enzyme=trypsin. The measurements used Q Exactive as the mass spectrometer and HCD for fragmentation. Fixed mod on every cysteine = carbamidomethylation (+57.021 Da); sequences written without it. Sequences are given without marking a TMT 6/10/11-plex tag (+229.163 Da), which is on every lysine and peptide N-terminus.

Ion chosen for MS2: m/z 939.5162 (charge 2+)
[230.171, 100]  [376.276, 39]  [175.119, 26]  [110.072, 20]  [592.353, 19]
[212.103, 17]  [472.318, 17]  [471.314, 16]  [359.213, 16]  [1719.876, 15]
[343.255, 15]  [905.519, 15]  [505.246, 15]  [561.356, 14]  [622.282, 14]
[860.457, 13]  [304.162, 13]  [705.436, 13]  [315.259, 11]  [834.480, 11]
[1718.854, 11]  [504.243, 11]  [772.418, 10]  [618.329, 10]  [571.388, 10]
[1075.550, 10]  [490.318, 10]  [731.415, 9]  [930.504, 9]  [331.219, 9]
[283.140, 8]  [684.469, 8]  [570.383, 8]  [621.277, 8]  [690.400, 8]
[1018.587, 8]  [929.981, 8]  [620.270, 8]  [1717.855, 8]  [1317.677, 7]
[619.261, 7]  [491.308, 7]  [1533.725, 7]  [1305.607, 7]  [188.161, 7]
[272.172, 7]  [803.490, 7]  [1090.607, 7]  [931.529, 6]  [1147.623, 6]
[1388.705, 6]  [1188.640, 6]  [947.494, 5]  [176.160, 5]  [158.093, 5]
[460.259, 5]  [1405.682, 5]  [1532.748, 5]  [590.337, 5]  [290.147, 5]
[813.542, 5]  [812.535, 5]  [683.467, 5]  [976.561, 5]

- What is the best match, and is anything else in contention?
  ETGTLESQLEANK
How sure: confident, 99%

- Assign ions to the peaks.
  tag ion at 230.171, y1 at 376.276, b1 at 359.213, y3 at 561.356, b6 at 860.457, b4 at 618.329, b8 at 1075.550, y2 at 490.318, b5 at 731.415, parent-18^2 at 930.504, a1 at 331.219, y4 at 690.400, y7 at 1018.587, b10 at 1317.677, y5 at 803.490, y6 at 931.529, y8 at 1147.623, b11 at 1388.705, b9 at 1188.640, b7 at 947.494, b2 at 460.259, a4 at 590.337

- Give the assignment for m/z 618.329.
  It is b4 at m/z 618.329: the first 4 residues (ETGT), charge 1+.

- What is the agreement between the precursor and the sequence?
  m/z (calc) = 939.5147; error = +1.6 ppm.